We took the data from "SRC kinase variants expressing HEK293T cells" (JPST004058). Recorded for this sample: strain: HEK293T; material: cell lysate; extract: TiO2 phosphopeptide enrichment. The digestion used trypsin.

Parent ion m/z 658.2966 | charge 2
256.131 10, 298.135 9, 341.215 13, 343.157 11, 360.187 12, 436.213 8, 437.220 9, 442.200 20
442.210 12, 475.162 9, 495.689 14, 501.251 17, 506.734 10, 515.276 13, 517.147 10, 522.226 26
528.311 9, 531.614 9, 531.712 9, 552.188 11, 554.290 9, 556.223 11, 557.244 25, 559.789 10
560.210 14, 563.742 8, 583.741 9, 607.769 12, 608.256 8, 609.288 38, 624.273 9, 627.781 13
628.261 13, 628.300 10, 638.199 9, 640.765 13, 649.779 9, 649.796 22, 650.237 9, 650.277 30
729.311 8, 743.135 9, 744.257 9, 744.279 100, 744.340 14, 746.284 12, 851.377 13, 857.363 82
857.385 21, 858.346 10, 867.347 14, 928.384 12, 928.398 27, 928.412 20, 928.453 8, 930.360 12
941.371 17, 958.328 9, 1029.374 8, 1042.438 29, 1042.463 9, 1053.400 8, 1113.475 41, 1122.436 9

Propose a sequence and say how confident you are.
TTANAIY(+79.97)C(+57.02)PPK - very high, 99%

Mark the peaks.
256.131 → b3-H2O
341.215 → y3
442.200 → b5-NH3
501.251 → y4
554.290 → b6-H2O
557.244 → y9²⁺
607.769 → y10²⁺
649.779 → prec-NH3²⁺
744.279 → y5
857.363 → y6
928.398 → y7
958.328 → b8-NH3
1042.438 → y8
1113.475 → y9

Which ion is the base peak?
m/z 744.279 is y5: the last 5 residues (YCPPK), charge 1+.